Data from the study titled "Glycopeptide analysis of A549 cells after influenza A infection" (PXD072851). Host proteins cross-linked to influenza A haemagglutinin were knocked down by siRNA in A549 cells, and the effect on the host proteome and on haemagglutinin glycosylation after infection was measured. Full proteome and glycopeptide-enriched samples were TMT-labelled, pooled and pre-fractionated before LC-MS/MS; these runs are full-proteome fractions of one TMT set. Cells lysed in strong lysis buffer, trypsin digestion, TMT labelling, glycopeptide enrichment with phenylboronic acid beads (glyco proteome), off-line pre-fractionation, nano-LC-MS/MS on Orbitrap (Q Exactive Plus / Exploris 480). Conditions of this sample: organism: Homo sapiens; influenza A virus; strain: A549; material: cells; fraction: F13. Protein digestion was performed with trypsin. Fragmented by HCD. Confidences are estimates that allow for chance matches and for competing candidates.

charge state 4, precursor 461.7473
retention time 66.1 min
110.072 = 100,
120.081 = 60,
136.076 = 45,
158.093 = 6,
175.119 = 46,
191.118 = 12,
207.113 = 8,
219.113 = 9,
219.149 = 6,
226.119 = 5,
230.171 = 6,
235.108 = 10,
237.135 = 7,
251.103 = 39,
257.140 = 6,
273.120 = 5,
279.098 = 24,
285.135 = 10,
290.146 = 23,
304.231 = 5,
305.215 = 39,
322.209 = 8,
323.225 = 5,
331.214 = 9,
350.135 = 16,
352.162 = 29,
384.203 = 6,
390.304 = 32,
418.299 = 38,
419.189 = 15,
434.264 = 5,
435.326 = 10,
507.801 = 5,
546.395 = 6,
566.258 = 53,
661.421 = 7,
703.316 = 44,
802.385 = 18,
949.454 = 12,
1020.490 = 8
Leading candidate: LK(+304.21)DYAFVHFEDR
Estimated probability: 0.99
Runners-up: nothing close
Elemental formula: C80[13C]7H127N19[15N]2O23
Theoretical neutral mass: 1842.9589 Da
From protein: Heterogeneous nuclear ribonucleoprotein R (HNRNPR, O43390)
Location: 373-384
Residues the ladder does not order: L1-K2
Marked peaks:
110.072 = 100 imm H,
120.081 = 60 imm F,
136.076 = 45 imm Y,
158.093 = 6 y1-NH3,
175.119 = 46 y1,
191.118 = 12 internal AF-CO,
207.113 = 8 ?,
219.113 = 9 internal AF,
219.149 = 6 ?,
226.119 = 5 ?,
230.171 = 6 ?,
235.108 = 10 y5+++,
237.135 = 7 internal VH,
251.103 = 39 internal DY-CO,
257.140 = 6 internal HF-CO,
273.120 = 5 y2-NH3,
279.098 = 24 internal DY,
285.135 = 10 internal HF,
290.146 = 23 y2,
304.231 = 5 ?,
305.215 = 39 whole tag,
322.209 = 8 b3-H2O++,
323.225 = 5 ?,
331.214 = 9 b3++,
350.135 = 16 internal DYA,
352.162 = 29 y5++,
384.203 = 6 internal FVH,
390.304 = 32 ?,
418.299 = 38 ?,
419.189 = 15 y3,
434.264 = 5 ?,
435.326 = 10 ?,
507.801 = 5 ?,
546.395 = 6 b2,
566.258 = 53 y4,
661.421 = 7 b3,
703.316 = 44 y5,
802.385 = 18 y6,
949.454 = 12 y7,
1020.490 = 8 y8